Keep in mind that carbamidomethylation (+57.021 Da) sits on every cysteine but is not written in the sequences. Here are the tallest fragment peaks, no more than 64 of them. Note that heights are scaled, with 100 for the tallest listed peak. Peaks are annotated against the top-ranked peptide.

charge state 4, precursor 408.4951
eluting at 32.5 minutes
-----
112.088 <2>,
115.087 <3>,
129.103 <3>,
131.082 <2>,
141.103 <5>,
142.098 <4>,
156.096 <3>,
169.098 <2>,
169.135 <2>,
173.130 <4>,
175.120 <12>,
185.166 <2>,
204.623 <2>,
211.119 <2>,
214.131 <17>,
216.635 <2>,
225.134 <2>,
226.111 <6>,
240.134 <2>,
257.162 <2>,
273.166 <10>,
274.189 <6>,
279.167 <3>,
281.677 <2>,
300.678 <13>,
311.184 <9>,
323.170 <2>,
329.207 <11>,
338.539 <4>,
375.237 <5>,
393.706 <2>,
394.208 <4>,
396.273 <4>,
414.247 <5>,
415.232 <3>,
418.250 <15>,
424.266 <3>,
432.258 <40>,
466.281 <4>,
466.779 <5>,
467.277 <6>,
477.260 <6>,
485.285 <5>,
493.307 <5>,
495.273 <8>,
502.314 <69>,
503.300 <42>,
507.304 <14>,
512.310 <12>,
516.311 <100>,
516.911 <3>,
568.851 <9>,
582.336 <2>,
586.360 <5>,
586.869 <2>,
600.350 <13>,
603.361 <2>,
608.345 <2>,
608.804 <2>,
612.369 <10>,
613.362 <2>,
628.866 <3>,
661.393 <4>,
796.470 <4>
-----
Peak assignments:
y(1) +R: 175.120
y(2) +V: 274.189
y(3) +T: 375.237
y(4) +G: 432.258
y(4)++: 216.635
y(5) +A: 503.300
y(6) +P: 600.350
y(6)++: 300.678
y(8) +PV: 796.470
y(10)++ +AR: 512.310
y(11)++ +L: 568.851
y(12)++ +S: 612.369
b(2) +RG: 214.131
b(3) +P: 311.184
b(3)++: 156.096
b(4)++ +P: 204.623
b(5) +S: 495.273
b(8)++ +LAR: 418.250
b(8)+++: 279.167
b(9)++ +P: 466.779
b(10)++ +V: 516.311
b(13)++ +PAG: 628.866
y(2)-NH3: 257.162
y(4)-H2O: 414.247
y(4)-NH3: 415.232
y(5)-H2O: 485.285
y(6)-H2O: 582.336
y(12)-H2O++: 603.361
b(5)-H2O: 477.260
b(10)-H2O++: 507.304
a(5): 467.277
int(PA-CO): 141.103
int(PA): 169.098
int(ARPV): 424.266
imm(R-NH3): 112.088
Best match: RGPPSLARPVPAGTVR (very high, 99%)
Modifications: none
Elemental formula: C71H123N25O19
Precursor error: +5.3 ppm
Bonds covered: 13 of 15
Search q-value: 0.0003
Species: Pogona vitticeps
Precursor neutral mass: 1629.951 Da
Order not fixed by the main ion series: R1-G2, A7-R8

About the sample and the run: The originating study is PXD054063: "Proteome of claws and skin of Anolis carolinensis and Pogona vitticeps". Organisms in this study: Anolis carolinensis and Pogona vitticeps. The study tests whether genes linked to claws (hair keratin homologs and epidermal differentiation complex genes EDYM1 and EDCCs) are expressed as proteins in lizard claws. Claws or claw-bearing toes and skin of the green anole and bearded dragon were compared by shotgun proteomics. Proteolytic enzyme: trypsin. Data were collected with HCD fragmentation on Orbitrap Exploris 480.